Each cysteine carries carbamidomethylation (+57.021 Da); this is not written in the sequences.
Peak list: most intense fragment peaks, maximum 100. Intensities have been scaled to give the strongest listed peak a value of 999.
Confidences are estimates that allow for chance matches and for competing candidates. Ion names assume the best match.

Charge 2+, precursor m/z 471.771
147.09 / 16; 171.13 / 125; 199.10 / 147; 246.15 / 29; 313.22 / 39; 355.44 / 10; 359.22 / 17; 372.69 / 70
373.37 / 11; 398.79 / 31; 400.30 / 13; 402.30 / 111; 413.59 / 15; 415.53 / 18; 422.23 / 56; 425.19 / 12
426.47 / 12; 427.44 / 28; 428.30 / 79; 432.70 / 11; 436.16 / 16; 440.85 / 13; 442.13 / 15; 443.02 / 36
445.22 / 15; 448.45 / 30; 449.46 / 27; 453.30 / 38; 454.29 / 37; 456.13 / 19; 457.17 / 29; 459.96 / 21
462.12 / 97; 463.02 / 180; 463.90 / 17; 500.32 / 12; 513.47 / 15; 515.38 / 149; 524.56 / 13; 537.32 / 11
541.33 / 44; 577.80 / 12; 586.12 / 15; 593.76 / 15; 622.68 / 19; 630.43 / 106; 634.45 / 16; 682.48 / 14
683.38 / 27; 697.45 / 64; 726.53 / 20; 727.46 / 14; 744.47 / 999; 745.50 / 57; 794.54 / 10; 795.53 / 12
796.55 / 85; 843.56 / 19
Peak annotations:
* 171.13 = a2+
* 199.10 = b2+
* 246.15 = y2+
* 313.22 = b3+
* 372.69 = y6++
* 398.79 = b7++
* 402.30 = y3+
* 422.23 = y7++
* 428.30 = b4+
* 463.02 = prec-H2O++
* 515.38 = y4+
* 541.33 = b5+
* 630.43 = y5+
* 697.45 = b6+
* 726.53 = y6-H2O+
* 744.47 = y6+
* 745.50 = y6+ iso1
* 796.55 = b7+
Best hit: VVNDIRVQ (99%)
Theoretical neutral mass: 941.5294 Da
Explained intensity: 75%
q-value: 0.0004
Source protein: Phenylalanine--tRNA ligase alpha subunit (pheS, P17921)
Observed mass: 941.527 Da
Cleavage: one end was not made by the enzyme
Residues the ladder does not order: none

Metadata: The sample was sourced from Bacillus subtilis subsp. subtilis str. 168. The proteins had been digested by trypsin. Frag. method: CID. MS2 resolution: low (0.5 m/z tolerance).